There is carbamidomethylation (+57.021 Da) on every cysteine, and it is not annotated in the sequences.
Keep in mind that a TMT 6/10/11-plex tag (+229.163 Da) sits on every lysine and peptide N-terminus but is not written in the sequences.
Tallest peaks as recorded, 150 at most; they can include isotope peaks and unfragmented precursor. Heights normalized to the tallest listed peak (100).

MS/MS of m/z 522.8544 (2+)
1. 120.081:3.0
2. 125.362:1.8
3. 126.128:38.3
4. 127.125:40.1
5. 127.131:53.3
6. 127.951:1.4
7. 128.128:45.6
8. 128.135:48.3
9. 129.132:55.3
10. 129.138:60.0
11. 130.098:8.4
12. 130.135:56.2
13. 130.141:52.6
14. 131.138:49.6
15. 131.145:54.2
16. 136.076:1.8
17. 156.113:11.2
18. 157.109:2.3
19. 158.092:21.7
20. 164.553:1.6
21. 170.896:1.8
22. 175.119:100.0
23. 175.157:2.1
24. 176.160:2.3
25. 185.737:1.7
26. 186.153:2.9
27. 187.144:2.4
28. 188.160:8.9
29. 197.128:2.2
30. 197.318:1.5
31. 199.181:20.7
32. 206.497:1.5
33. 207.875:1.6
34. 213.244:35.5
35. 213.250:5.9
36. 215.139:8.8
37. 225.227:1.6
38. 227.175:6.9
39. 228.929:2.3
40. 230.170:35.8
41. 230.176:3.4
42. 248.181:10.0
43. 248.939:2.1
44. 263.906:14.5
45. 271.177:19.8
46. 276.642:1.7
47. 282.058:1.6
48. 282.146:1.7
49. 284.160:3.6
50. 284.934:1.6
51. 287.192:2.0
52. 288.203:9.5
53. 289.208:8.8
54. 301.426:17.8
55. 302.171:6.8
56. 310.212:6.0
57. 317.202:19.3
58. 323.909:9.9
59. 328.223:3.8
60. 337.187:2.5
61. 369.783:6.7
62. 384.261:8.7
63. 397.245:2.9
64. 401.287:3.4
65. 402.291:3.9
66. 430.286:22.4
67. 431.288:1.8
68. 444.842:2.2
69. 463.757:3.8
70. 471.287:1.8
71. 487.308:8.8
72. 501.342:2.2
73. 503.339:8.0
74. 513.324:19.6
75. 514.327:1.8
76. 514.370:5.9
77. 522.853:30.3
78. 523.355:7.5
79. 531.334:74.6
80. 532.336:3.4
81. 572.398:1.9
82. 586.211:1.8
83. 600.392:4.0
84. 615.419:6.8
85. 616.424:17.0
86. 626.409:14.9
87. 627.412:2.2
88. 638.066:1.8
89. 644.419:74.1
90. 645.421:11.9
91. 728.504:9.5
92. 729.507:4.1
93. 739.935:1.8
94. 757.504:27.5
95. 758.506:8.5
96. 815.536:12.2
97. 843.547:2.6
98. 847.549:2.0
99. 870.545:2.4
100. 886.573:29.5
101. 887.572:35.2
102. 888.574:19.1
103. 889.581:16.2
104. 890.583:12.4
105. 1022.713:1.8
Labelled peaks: 126.128 [reporter]; 127.125 [reporter]; 127.131 [reporter]; 128.128 [reporter]; 128.135 [reporter]; 129.132 [reporter]; 129.138 [reporter]; 130.135 [reporter]; 130.141 [reporter]; 131.138 [reporter]; 131.145 [reporter]; 157.109 [y_1-H2O]; 158.092 [y_1-NH3]; 175.119 [y_1]; 187.144 [int(LT-CO)]; 197.128 [int(LT-H2O)]; 199.181 [int(LL-CO)]; 215.139 [int(LT)]; 227.175 [int(LL)]; 230.170 [intact tag]; 271.177 [y_2-NH3]; 288.203 [y_2]; 310.212 [int(LTL-H2O)]; 317.202 [b_1]; 328.223 [int(LTL)]; 384.261 [y_3-NH3]; 401.287 [y_3]; 402.291 [a_2]; 430.286 [b_2]; 431.288 [b_2 iso1]; 503.339 [a_3]; 513.324 [b_3-H2O]; 514.327 [b_3-H2O iso1]; 514.370 [y_4]; 522.853 [parent²⁺]; 523.355 [parent²⁺ iso1]; 531.334 [b_3]; 532.336 [b_3 iso1]; 615.419 [y_5]; 616.424 [a_4]; 626.409 [b_4-H2O]; 627.412 [b_4-H2O iso1]; 644.419 [b_4]; 645.421 [b_4 iso1]; 728.504 [y_6]; 729.507 [a_5]; 757.504 [b_5]; 758.506 [b_5 iso1]
Shortlist:
  SLTLLIR: high, 99%
Theoretical neutral mass: 1043.6906 Da | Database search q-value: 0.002 | From protein: Sorting nexin-14 (Snx14, Q8BHY8) | Position in protein: 292-298 | Organism: Mus musculus | Neutral mass: 1043.694 Da | Residues the ladder does not order: none

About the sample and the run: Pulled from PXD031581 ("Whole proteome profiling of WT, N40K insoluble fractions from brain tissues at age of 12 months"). Species: Mus musculus. Sample conditions: run type: fraction series; material: hippocampus; time: 12 months of age; extract: RIPA-insoluble fraction (8 M urea, 2% SDS); tmt mix: wild type and N40K transgenic; fraction: 34. The peptides come from proteins digested with trypsin. Recorded with HCD fragmentation (instrument: Q Exactive HF).